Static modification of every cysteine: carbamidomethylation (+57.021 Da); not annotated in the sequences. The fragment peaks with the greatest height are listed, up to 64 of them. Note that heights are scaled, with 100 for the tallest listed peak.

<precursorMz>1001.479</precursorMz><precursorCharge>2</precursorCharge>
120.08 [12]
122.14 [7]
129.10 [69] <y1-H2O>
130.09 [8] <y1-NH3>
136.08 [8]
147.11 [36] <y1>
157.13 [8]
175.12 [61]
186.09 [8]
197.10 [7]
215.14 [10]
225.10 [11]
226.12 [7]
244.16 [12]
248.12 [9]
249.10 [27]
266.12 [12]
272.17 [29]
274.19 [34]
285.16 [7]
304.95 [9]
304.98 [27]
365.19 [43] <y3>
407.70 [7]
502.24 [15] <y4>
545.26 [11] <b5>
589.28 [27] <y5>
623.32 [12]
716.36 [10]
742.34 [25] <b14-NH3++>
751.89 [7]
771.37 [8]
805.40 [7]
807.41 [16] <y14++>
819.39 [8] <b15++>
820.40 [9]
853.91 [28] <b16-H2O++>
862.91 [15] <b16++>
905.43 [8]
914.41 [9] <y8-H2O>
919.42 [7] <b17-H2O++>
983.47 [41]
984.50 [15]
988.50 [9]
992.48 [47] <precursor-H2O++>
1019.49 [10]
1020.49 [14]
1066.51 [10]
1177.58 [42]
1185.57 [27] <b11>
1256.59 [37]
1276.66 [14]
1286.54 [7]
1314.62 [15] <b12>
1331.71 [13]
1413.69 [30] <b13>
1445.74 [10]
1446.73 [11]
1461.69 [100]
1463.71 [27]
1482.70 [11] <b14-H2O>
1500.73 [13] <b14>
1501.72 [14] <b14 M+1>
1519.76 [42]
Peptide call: VSSDRPVSLEDEVSHSMK
Posterior probability: 0.99
Close rivals: none in contention
Formula: C82H136N24O32S; Matched intensity: 38%; Cleavages seen: 9 of 17; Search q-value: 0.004; Protein: Protein AF-10 (Mllt10, O54826); Protein positions: 2-19; Protein's organism: Mus musculus; Residues whose order the peaks leave open: V1-D4, P6-D11

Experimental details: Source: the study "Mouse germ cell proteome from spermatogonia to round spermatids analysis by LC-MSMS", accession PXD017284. Sample organism: Mus musculus. Sample details: material: male germ cells; time: round spermatids; fraction: fraction 1. The peptides result from digestion with trypsin. Instrument used: Q Exactive HF. Fragmentation used: HCD.